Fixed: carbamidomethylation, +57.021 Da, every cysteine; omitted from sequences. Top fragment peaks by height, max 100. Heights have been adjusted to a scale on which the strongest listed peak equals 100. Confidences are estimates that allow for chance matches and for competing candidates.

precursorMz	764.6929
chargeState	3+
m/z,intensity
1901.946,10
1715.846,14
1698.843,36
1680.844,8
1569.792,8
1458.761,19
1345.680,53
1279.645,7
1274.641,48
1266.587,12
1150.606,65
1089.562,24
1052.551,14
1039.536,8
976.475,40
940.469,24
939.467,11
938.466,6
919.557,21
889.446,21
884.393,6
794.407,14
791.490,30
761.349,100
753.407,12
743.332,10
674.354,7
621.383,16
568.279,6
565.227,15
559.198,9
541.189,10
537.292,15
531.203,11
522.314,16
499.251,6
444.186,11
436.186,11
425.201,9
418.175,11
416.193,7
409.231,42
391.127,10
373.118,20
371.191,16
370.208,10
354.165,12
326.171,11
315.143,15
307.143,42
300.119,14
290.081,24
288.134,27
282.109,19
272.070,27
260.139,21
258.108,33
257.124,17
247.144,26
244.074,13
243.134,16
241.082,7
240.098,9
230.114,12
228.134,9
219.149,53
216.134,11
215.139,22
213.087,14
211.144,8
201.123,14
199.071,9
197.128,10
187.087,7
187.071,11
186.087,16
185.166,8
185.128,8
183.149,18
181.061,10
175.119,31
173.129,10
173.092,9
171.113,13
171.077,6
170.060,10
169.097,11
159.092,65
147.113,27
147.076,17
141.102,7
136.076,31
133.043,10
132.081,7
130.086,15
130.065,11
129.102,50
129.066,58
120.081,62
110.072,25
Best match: ECTWQEIAGQLSKPVEECK, 99%
Precursor mass error: +0.3 ppm
Share of listed intensity explained: 41%
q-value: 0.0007
Measured neutral mass: 2291.057 Da
Order not fixed by the main ion series: E1-C2, W4-Q5, G9-Q10, P14-V15
Peak assignments:
* 147.113 = y1
* 307.143 = y2
* 436.186 = y3
* 565.227 = y4
* 761.349 = y6
* 889.446 = y7
* 976.475 = y8
* 1089.562 = y9
* 1274.641 = y11
* 1345.680 = y12
* 1458.761 = y13
* 794.407 = y14^2
* 1901.946 = y16
* 290.081 = b2
* 391.127 = b3
* 129.102 = y1-18
* 130.086 = y1-17
* 418.175 = y3-18
* 743.332 = y6-18
* 1569.792 = y14-18
* 1698.843 = y15-17
* 272.070 = b2-18
* 373.118 = b3-18
* 559.198 = b4-18
* 257.124 = int AGQ
* 326.171 = int PVE
* 370.208 = int IAGQ
* 371.191 = int QEI
* 416.193 = int TWQ
* 444.186 = int WQE
* 133.043 = Imm-C(cam)
* 159.092 = Imm-W

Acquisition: Organisms in this study: Spodoptera frugiperda and Trichoplusia ni. The sample: strain: Sf21; material: cells; extract: tryptic peptides, high pH reversed-phase prefractionated; method: MaxQuant Andromeda peak list, HCD FTMS. The protease here was trypsin. Charge deconvolution was applied to those fragments whose charge was readable.